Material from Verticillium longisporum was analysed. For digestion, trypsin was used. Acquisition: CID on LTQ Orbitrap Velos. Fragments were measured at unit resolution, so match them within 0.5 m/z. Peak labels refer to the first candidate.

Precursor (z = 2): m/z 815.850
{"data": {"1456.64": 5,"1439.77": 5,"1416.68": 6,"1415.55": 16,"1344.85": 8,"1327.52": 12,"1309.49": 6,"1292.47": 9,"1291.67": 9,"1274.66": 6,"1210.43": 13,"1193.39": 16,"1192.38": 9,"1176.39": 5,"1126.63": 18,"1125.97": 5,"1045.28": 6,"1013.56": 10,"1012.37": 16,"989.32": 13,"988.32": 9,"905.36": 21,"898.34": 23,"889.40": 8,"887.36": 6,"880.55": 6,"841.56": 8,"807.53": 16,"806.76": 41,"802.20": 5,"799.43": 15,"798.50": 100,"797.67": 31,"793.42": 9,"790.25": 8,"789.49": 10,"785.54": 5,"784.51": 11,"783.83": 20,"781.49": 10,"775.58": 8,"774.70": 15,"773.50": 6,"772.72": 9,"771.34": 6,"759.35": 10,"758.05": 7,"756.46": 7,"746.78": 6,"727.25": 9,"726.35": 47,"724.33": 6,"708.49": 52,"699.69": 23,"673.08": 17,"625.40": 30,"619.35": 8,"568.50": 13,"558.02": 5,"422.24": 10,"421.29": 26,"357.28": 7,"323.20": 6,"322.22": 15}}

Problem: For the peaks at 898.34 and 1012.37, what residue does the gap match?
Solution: The spacing comes out at 114.03. That corresponds to asparagine (N), residue mass 114.04.

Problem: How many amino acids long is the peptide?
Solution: Number of residues: 14.

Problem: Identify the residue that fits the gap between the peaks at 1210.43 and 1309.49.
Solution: Subtraction gives 99.06, which matches the residue mass of valine (V) (99.07).

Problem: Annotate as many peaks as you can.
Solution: y2+ +M(ox)R 322.22 | y3+ +V 421.29 | y4+ +F 568.50 | y5+ +G 625.40 | y6+ +T 726.35 | y7+ +D 841.56 | y8+ +G 898.34 | y9+ +N 1012.37 | y10+ +N 1126.63 | y11++ +W(diox) 673.08 | y12+ +A 1415.55 | y12++ 708.49 | b5+ 619.35 | b8+ +NGD 905.36 | b11+ +TGF 1210.43 | b12+ +V 1309.49 | b13+ +M(ox) 1456.64 | y8-H2O+ 880.55 | y11-NH3+ 1327.52 | b8-H2O+ 887.36 | b9-H2O+ 988.32 | b9-NH3+ 989.32 | b10-H2O+ 1045.28 | b11-H2O+ 1192.38 | b11-NH3+ 1193.39 | b12-H2O+ 1291.67 | b12-NH3+ 1292.47 | precursor-H2O++ 806.76 | y3+ isotope 422.24 | y6+ isotope 727.25 | y9+ isotope 1013.56 | y12+ isotope 1416.68

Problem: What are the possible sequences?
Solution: NTAW(diox)NNGDTGFVM(ox)R, 0.90

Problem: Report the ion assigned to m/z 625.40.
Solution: Ion: y5+. m/z: 625.40. Corresponds to the last 5 residues (GFVMR), charge 1+.

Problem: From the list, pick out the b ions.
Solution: b5, b8, b11, b12 and b13.

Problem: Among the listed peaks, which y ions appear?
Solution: y2, y3, y4, y5, y6, y7, y8, y9, y10, y11 and y12.

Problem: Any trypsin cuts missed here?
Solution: Missed cleavages: none.